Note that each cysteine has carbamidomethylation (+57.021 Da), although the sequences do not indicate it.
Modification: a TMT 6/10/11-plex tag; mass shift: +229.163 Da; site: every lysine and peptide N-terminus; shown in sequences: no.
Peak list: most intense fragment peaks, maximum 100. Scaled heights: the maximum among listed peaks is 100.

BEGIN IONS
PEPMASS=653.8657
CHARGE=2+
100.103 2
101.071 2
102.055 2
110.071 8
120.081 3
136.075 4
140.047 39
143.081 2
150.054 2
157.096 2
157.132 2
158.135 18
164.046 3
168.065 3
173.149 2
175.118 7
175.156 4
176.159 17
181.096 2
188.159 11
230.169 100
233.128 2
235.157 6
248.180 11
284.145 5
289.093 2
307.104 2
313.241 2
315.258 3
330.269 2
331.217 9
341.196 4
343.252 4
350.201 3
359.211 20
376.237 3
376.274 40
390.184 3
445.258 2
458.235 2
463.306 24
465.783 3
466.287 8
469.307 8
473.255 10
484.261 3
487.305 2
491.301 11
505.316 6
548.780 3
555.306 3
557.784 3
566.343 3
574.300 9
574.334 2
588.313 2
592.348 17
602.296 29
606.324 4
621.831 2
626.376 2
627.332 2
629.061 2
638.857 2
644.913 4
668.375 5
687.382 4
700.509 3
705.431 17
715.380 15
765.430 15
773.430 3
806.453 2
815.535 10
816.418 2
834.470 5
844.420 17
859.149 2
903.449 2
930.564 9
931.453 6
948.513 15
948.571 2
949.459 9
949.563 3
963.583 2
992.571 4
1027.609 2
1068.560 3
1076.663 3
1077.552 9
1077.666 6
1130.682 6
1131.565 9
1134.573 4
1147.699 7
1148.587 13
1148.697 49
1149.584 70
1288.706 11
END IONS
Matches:
#1 ENEIESK, probability 0.99
Formula: C50[13C]8H97N11[15N]2O20
Calculated mass: 1305.7182 Da
Mass error: -1.0 ppm
Cleavages seen: 6 of 6
Source protein: Uncharacterized protein (NEMVEDRAFT_v1g247373, A7STU3)
Position in protein: 475-481
Protein's organism: Nematostella vectensis
Annotation: y(1) (376.274), y(2) (463.306), y(3) (592.348), y(4) (705.431), y(5) (834.470), y(6) (948.513), b(1) (359.211), b(2) (473.255), b(3) (602.296), b(4) (715.380), b(5) (844.420), b(6) (931.453), y(3)-H2O (574.334), a(1) (331.217), a(2) (445.258), a(3) (574.300), a(4) (687.382), immonium E (102.055), whole tag (230.169)

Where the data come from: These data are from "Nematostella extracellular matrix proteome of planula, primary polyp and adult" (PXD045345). Source species: Nematostella vectensis. The sample: material: decellularized mesoglea (extracellular matrix). The digesting enzyme was trypsin. The spectra were recorded on Q Exactive.